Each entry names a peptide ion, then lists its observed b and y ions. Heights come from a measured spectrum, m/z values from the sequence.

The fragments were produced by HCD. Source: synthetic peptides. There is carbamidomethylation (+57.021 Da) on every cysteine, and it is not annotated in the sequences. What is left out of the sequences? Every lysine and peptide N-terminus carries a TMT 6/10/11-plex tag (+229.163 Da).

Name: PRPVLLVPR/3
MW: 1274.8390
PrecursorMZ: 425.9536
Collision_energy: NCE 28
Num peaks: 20
175.119 240 y_1
242.166 709 b_2²⁺
242.666 140 y_4²⁺
272.172 240 y_2
290.692 20 b_3²⁺
340.226 80 b_4²⁺
371.240 300 y_3
396.768 210 b_5²⁺
397.268 210 y_7²⁺
453.310 719 b_6²⁺
483.324 160 b_2
484.324 699 y_4
502.845 999 b_7²⁺
551.371 90 b_8²⁺
597.408 440 y_5
696.477 70 y_6
792.529 30 b_5
793.529 350 y_7
905.613 90 b_6
1004.682 40 b_7

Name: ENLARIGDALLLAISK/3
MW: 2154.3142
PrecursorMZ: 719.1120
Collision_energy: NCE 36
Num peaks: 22
359.213 45 b_1
376.276 136 y_1
407.243 91 b_5²⁺
463.308 545 y_2
549.809 999 b_8²⁺
576.392 363 y_3
585.327 136 b_9²⁺
586.340 45 b_3
641.869 318 b_10²⁺
647.429 500 y_4
698.411 590 b_11²⁺
754.954 545 b_12²⁺
760.513 318 y_5
790.472 545 b_13²⁺
847.014 136 b_14²⁺
873.597 91 y_6
890.530 91 b_15²⁺
899.062 91 y_15²⁺
1057.718 318 y_8
1098.610 91 b_8
1282.732 45 b_10
1395.816 91 b_11

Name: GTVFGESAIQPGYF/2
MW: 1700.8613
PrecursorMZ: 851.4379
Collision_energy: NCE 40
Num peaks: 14
166.086 230 y_1
287.192 120 b_1
329.150 460 y_2
386.171 70 y_3
388.239 480 b_2
483.224 380 y_4
487.308 759 b_3
634.376 669 b_4
691.398 450 b_5
820.440 709 b_6
907.472 949 b_7
978.509 999 b_8
1091.593 260 b_9
1219.652 90 b_10

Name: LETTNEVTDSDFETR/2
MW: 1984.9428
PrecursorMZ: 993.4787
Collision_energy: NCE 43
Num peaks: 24
175.119 589 y_1
276.167 979 y_2
343.254 539 b_1
405.209 60 y_3
472.297 639 b_2
535.243 80 y_9²⁺
552.278 999 y_4
573.345 200 b_3
667.305 40 y_5
674.392 160 b_4
754.337 559 y_6
788.435 280 b_5
869.364 60 y_7
917.478 380 b_6
970.411 30 y_8
1016.546 80 b_7
1069.480 80 y_9
1198.522 30 y_10
1232.621 30 b_9
1312.565 20 y_11
1413.613 20 y_12
1434.680 30 b_11
1514.661 30 y_13
1643.703 20 y_14

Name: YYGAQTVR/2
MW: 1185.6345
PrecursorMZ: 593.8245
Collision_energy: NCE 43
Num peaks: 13
175.119 999 y_1
274.187 160 y_2
375.235 80 y_3
393.234 450 b_1
503.294 30 y_4
556.297 240 b_2
574.331 50 y_5
613.318 619 b_3
631.352 170 y_6
684.355 589 b_4
794.416 270 y_7
812.414 330 b_5
913.462 120 b_6